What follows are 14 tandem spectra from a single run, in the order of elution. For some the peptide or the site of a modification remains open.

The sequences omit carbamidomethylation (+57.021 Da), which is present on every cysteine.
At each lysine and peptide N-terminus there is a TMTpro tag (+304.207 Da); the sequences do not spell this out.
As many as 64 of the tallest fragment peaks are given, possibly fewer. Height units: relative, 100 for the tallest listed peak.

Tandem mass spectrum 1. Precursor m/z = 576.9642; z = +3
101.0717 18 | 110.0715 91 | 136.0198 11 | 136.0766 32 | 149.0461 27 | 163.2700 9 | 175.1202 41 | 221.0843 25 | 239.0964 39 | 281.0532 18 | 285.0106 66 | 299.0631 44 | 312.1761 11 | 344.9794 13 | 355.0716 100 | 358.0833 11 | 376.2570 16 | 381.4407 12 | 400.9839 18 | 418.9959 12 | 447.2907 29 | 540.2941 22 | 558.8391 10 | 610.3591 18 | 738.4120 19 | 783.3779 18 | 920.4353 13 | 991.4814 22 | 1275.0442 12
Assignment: AAYQAHQDEVHR (near certain, 99%)
Interpreted peaks: y1 175.1202, y2 312.1761, y4 540.2941, y6 783.3779, y7 920.4353, y8 991.4814, b1 376.2570, b2 447.2907, b3 610.3591, b4 738.4120, immonium Q 101.0717, immonium H 110.0715, immonium Y 136.0766

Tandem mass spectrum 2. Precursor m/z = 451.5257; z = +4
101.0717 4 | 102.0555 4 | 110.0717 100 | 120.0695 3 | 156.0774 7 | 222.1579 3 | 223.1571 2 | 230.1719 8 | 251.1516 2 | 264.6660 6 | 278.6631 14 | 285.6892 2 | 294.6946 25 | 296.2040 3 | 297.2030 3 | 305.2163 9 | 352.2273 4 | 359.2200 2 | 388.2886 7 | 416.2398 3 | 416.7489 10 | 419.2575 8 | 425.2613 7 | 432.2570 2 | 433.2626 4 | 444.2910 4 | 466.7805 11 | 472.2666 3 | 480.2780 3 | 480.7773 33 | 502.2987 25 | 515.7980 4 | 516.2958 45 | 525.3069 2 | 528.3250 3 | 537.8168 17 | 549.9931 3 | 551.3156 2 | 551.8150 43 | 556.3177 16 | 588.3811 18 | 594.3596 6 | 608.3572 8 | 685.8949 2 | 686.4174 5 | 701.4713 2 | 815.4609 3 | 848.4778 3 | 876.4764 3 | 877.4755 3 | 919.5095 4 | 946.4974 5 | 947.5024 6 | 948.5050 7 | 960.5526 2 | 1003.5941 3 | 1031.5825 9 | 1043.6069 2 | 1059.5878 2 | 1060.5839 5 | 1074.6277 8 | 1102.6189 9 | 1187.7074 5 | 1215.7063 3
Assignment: RLEEQAALHK (near certain, 99%)
Interpreted peaks: y2 588.3811, y2^2 294.6946, y3 701.4713, b3^2 352.2273, b4^2 416.7489, b5 960.5526, b5^2 480.7773, b6 1031.5825, b6^2 516.2958, b7 1102.6189, b7^2 551.8150, b8 1215.7063, b8^2 608.3572, b3-17 686.4174, b4-17 815.4609, b5-17^2 472.2666, a6 1003.5941, a7 1074.6277, a8 1187.7074, int. LH-28 223.1571, int. LH 251.1516, immonium Q 101.0717, immonium E 102.0555, immonium H 110.0717, cleaved tag 305.2163

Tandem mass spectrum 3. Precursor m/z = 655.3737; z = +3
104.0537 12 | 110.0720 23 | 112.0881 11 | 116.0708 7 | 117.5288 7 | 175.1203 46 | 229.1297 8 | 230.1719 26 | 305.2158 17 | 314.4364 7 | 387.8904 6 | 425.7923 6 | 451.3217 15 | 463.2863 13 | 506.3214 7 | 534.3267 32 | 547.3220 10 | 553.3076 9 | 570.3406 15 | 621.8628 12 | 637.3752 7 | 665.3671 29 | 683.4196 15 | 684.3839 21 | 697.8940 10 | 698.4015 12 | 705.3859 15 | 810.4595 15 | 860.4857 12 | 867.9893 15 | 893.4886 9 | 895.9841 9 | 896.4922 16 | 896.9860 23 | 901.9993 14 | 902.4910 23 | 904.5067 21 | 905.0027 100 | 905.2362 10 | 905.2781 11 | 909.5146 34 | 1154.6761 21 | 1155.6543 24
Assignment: ASGAGGPPRPELPAGVAR (very likely, 90%)
Interpreted peaks: y1 175.1203, y6 570.3406, y7 683.4196, y9 909.5146, b2 463.2863, b6 705.3859, b12^2 697.8940, b15^2 810.4595, y2-17 229.1297, y6-17 553.3076, y12-17^2 621.8628, immonium R-17 112.0881, cleaved tag 305.2158, b12^2 iso1 698.4015
Likely co-fragmented peptide: SAAMLGNSEDHTALSR, 3+, precursor 655.33. Ions: b3 534.3267, y5 547.3220, b4 665.3671, y6 684.3839

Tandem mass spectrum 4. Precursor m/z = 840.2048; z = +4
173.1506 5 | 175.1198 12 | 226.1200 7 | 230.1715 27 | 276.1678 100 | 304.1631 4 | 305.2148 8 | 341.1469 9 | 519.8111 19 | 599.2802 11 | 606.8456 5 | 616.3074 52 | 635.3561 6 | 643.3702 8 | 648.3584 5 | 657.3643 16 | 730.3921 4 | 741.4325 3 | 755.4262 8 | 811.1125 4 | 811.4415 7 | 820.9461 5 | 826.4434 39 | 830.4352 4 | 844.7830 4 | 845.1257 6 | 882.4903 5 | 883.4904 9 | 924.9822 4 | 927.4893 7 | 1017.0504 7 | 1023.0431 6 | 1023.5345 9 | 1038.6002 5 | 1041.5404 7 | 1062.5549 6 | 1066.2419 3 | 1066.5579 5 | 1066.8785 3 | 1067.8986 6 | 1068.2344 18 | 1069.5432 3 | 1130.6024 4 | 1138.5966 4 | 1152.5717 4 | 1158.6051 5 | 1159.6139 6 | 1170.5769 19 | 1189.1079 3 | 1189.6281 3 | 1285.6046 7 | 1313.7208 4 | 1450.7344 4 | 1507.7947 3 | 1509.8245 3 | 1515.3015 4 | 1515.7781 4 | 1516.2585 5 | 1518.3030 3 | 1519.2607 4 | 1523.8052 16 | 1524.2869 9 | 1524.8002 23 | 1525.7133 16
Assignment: GKEDSSTPVMKDENTPIPQDTR (near certain, 99%)
Interpreted peaks: y1 175.1198, y2 276.1678, y5 616.3074, y7 826.4434, y8 927.4893, y9 1041.5404, y10 1170.5769, y11 1285.6046, y13^2 924.9822, y15^2 1023.0431, b4 1038.6002, b4^2 519.8111, b6^2 606.8456, b7 1313.7208, b7^2 657.3643, b9 1509.8245, b9^2 755.4262, b10^2 820.9461, b14^3 811.1125, b15^3 844.7830, y5-17 599.2802, y9-18 1023.5345, y10-18 1152.5717, b7-18^2 648.3584, int. PQ 226.1200, int. PQD 341.1469, cleaved tag 305.2148, b14^3 iso1 811.4415

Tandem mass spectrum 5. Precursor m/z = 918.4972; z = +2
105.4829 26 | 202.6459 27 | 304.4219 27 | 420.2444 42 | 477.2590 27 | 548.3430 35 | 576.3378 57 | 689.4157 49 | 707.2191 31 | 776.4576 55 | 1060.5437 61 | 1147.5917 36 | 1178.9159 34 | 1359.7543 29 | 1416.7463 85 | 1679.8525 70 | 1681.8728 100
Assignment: DGVLSPSSQAQLSSR (very likely, 90%)
Interpreted peaks: y10 1060.5437, y11 1147.5917, y13 1359.7543, y14 1416.7463, b1 420.2444, b2 477.2590, b3 576.3378, b4 689.4157, b5 776.4576, a3 548.3430

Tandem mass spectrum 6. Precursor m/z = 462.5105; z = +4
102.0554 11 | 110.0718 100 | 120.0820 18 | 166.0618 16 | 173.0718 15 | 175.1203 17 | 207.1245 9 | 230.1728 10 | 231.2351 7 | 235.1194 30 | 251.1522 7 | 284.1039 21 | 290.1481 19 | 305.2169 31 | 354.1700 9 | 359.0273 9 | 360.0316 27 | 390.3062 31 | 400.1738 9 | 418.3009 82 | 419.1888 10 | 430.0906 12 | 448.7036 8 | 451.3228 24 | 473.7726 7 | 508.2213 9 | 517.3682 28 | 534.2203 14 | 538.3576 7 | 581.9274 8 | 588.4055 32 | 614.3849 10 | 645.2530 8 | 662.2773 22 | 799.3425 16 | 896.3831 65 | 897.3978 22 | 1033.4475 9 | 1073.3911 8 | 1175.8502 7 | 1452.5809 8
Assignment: LVALIHPHQDEDR (toss-up, 50%) or IVALIHPHQDEDR (toss-up, 50%)
These differ only by I and L, which have the same mass.
Interpreted peaks for the first candidate: y1 175.1203, y2 290.1481, y3 419.1888, y4 534.2203, y5 662.2773, y6 799.3425, y6^2 400.1738, y7 896.3831, y7^2 448.7036, y8 1033.4475, b1 418.3009, b2 517.3682, b3 588.4055, y5-17 645.2530, y8-18^2 508.2213, a1 390.3062, int. HP-28 207.1245, int. HP 235.1194, int. IH 251.1522, immonium E 102.0554, immonium H 110.0718, cleaved tag 305.2169

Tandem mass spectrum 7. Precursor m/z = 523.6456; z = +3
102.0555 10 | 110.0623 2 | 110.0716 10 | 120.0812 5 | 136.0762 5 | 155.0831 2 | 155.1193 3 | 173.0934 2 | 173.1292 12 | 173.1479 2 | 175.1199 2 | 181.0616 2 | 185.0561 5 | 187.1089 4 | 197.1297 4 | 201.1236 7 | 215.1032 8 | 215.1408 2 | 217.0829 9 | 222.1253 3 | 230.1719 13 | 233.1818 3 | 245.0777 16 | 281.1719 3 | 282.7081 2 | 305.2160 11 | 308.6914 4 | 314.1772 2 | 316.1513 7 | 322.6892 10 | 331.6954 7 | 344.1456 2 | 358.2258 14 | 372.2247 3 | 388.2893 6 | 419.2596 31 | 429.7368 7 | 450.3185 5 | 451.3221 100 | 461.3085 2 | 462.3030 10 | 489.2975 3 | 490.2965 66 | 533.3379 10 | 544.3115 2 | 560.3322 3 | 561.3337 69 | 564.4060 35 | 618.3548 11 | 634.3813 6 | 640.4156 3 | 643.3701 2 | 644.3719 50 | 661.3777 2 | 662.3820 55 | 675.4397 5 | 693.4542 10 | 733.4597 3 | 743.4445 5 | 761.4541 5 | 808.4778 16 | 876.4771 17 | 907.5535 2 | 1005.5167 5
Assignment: NAATVDELK (near certain, 99%)
Interpreted peaks: y1 451.3221, y2 564.4060, y2^2 282.7081, y3 693.4542, y4 808.4778, y5 907.5535, b1 419.2596, b2 490.2965, b3 561.3337, b4 662.3820, b5 761.4541, b6 876.4771, b7 1005.5167, y3-18 675.4397, b3-17 544.3115, b4-18 644.3719, b5-18 743.4445, a2 462.3030, a3 533.3379, a5 733.4597, int. AT-18 155.0831, int. AT 173.0934, int. TV-28 173.1292, int. VD-28 187.1089, int. TV 201.1236, int. VD 215.1032, int. DE-28 217.0829, int. DE 245.0777, int. TVD 316.1513, int. VDE 344.1456, immonium E 102.0555, cleaved tag 305.2160

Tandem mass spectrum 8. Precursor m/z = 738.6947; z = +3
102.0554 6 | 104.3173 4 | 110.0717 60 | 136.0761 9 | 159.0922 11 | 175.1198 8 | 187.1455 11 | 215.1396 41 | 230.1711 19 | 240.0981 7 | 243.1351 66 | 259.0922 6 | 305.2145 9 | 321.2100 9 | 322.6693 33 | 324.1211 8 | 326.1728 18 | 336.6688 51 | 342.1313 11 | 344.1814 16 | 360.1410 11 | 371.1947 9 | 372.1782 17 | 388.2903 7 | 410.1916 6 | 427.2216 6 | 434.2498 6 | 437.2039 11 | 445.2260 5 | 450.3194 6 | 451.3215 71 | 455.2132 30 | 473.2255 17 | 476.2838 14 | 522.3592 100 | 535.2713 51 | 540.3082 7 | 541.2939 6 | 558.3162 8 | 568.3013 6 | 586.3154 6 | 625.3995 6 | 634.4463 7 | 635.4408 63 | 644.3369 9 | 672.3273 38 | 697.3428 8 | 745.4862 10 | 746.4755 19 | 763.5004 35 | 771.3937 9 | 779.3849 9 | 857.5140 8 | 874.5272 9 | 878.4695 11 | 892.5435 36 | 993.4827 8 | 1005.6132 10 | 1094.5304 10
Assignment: DDHVYWTDVSTDTISR (near certain, 99%)
Interpreted peaks: y1 175.1198, y4 476.2838, y7 779.3849, y8 878.4695, y9 993.4827, y10 1094.5304, b2 535.2713, b3 672.3273, b3^2 336.6688, b4 771.3937, a3 644.3369, immonium H 110.0717, immonium Y 136.0761, immonium W 159.0922, cleaved tag 305.2145

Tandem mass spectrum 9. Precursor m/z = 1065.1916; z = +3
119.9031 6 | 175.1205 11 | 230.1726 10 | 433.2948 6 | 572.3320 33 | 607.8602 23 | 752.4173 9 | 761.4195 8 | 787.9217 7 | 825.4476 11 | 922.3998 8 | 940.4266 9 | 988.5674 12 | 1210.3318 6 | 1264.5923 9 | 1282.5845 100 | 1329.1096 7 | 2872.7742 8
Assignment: KQYDAYGSAGFDPGTSSSGQGYWR (very likely, 90%)
Interpreted peaks: y1 175.1205, y8 940.4266, y12 1282.5845, b2^2 433.2948, b5^2 607.8602, b8^2 761.4195, b10^2 825.4476, y12-18 1264.5923, b8-18^2 752.4173

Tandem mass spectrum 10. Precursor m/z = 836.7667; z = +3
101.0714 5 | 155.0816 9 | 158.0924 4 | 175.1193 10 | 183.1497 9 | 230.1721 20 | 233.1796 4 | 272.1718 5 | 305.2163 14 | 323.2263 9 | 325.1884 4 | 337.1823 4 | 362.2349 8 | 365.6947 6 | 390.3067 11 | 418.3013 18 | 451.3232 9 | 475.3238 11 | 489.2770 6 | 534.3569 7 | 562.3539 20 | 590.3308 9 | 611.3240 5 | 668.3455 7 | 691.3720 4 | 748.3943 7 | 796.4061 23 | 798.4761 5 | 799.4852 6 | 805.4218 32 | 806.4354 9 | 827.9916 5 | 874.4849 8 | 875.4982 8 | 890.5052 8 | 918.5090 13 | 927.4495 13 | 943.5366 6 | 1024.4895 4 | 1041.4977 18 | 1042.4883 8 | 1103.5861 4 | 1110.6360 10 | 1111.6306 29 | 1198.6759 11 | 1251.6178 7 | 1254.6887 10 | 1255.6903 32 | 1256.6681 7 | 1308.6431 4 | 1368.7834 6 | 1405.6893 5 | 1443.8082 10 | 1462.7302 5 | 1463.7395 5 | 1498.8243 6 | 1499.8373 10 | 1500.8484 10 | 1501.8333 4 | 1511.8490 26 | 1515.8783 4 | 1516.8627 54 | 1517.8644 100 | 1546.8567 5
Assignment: GPMTGGIQGPGPINMGAGGPQGPR (near certain, 99%)
Interpreted peaks: y1 175.1193, y2 272.1718, y6 611.3240, y7 668.3455, y9 796.4061, y10 927.4495, y11 1041.4977, y13 1251.6178, y14 1308.6431, y15 1405.6893, y16 1462.7302, b1 362.2349, b3 590.3308, b4 691.3720, b5 748.3943, b6 805.4218, b7 918.5090, b9 1103.5861, y1-17 158.0924, a7 890.5052, int. PIN 325.1884, immonium Q 101.0714, cleaved tag 305.2163, y16 iso1 1463.7395

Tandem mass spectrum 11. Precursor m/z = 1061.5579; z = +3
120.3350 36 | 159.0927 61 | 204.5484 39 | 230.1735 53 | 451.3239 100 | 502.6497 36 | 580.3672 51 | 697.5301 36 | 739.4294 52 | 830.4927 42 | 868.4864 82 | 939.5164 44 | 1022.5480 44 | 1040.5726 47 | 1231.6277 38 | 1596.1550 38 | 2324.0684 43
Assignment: GTYLEATWEEQLLEQQEHLEK (very likely, 90%)
Interpreted peaks: y1 451.3239, y2 580.3672, y4 830.4927, b4 739.4294, b5 868.4864, b6 939.5164, b7 1040.5726, b7-18 1022.5480, immonium W 159.0927

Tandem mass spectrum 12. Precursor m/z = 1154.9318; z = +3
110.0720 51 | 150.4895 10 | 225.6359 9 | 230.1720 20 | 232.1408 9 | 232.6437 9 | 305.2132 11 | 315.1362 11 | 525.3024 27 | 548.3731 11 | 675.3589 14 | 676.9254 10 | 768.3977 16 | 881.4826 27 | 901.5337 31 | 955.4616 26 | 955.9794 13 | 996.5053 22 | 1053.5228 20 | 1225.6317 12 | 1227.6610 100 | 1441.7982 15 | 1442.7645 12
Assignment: GYWGLDASAQTTSHELTIPNDLIGCIIGR (very likely, 90%)
Interpreted peaks: y2 232.1408, y6 675.3589, y8 901.5337, y11 1227.6610, y13 1441.7982, b2 525.3024, b4 768.3977, b5 881.4826, b6 996.5053, b9 1225.6317, b17-17^2 1053.5228, immonium H 110.0720, cleaved tag 305.2132

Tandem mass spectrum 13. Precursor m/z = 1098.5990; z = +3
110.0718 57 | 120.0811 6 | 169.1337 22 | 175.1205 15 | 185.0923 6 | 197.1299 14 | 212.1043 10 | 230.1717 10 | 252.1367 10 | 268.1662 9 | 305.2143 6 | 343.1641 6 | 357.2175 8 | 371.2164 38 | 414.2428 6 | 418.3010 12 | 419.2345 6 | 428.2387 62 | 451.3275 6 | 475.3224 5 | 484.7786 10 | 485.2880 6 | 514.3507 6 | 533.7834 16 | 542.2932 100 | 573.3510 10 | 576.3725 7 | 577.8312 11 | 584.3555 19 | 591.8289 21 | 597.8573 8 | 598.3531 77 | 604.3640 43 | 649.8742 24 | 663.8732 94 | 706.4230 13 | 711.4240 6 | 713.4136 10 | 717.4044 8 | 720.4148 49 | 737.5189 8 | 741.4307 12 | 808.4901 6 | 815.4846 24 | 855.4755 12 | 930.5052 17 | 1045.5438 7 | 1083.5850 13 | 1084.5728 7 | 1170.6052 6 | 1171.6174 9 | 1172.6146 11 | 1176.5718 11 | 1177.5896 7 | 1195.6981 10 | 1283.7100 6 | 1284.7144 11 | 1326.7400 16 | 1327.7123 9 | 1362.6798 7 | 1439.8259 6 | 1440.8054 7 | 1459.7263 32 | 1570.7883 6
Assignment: KQNSEMIPVAQPSVMDDIEVWLR (near certain, 99%)
Interpreted peaks: y1 175.1205, y4 573.3510, y6 815.4846, y7 930.5052, y8 1045.5438, y9 1176.5718, y11 1362.6798, y12 1459.7263, b1 737.5189, b5 1195.6981, b5^2 598.3531, b6 1326.7400, b6^2 663.8732, b7 1439.8259, b7^2 720.4148, int. PVA 268.1662, cleaved tag 305.2143

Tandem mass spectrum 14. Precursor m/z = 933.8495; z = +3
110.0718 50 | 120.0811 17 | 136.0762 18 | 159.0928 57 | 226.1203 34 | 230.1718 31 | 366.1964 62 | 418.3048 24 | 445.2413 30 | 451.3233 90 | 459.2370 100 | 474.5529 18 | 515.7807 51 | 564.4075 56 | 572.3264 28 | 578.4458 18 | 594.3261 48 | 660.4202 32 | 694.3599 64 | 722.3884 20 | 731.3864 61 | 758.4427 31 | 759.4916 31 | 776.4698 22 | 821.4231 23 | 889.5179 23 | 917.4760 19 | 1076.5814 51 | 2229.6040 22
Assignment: SMAHWILEDYSAALETLIK (very likely, 90%)
Interpreted peaks: y1 451.3233, y2 564.4075, b3 594.3261, b4 731.3864, b4^2 366.1964, b5 917.4760, b5^2 459.2370, b6^2 515.7807, b7^2 572.3264, b9^2 694.3599, immonium H 110.0718, immonium Y 136.0762, immonium W 159.0928

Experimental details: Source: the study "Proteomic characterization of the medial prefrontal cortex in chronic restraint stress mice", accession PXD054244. Material from Mus musculus was analysed. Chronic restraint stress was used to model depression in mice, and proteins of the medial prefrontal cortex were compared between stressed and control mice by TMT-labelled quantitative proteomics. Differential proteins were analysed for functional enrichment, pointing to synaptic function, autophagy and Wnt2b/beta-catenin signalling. The sample: material: medial prefrontal cortex. Digestion enzyme: trypsin. Instrument for these spectra: Orbitrap Fusion Lumos.